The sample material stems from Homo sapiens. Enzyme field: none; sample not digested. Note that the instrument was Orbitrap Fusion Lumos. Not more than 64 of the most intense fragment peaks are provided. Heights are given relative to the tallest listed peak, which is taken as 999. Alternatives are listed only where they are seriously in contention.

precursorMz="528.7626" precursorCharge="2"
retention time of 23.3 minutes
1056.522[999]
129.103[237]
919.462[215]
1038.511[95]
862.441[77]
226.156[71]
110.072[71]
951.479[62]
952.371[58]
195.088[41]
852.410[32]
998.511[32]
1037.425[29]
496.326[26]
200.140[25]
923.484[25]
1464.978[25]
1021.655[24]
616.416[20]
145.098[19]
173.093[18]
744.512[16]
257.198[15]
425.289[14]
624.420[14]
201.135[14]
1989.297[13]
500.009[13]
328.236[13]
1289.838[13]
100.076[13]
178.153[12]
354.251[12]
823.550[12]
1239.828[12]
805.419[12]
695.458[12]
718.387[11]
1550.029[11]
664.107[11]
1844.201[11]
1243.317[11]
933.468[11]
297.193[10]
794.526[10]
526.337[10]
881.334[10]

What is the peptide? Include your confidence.
1) HGGSGGRGVSVS | 99%

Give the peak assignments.
y8 718.387; y9 805.419; y10 862.441; y11 919.462; b2 195.088; b10 852.410; b11 951.479; b11-H2O 933.468; a11 923.484; precursor 1056.522; H immonium 110.072

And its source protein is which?
Keratin, type I cytoskeletal 19 (KRT19, P08727), residues 37 to 48.

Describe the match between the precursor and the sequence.
The expected m/z is 528.7627, making the error -0.2 ppm.

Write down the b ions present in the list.
b2, b10 and b11.

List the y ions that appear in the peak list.
y8, y9, y10 and y11.